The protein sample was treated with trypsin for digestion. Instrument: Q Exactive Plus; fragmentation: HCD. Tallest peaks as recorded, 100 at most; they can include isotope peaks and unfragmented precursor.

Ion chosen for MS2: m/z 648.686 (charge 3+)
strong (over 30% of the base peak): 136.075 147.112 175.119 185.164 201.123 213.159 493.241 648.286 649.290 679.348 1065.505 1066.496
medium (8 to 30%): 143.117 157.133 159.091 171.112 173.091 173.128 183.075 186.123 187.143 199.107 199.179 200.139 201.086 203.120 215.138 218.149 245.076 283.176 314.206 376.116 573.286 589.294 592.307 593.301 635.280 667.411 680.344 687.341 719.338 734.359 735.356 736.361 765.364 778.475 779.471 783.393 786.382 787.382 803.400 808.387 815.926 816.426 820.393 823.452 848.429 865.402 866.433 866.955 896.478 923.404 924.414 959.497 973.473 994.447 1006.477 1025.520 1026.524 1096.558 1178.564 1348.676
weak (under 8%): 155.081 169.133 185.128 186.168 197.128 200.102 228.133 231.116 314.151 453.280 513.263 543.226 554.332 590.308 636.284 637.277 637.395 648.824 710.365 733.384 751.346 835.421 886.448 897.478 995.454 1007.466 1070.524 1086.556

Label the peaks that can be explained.
185.164: a2
213.159: b2
493.241: y5
147.112: y1
679.348: y7
201.123: y2-NH3
808.387: y8
866.433: y18²⁺
994.447: y10
923.404: y9
815.926: y17²⁺
283.176: PGK internal
816.426: y17²⁺ M+1
592.307: y6
1178.564: y12
200.139: y2-H2O
924.414: y9 M+1
1348.676: y14
218.149: y2
314.206: b3
453.280: PGKGI internal
995.454: y10 M+1
186.168: a2 M+1

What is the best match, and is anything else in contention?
{"IVTPGKGILAADESVGSMAK": "99%"}

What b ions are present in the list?
b2 and b3.

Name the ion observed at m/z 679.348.
Ion y7 is the peak at m/z 679.348: the last 7 residues (SVGSMAK), charge 1+.

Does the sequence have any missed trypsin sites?
The count is 1, after K6.

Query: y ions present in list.
y1, y2, y5, y6, y7, y8, y9, y10, y12, y14, y17 and y18.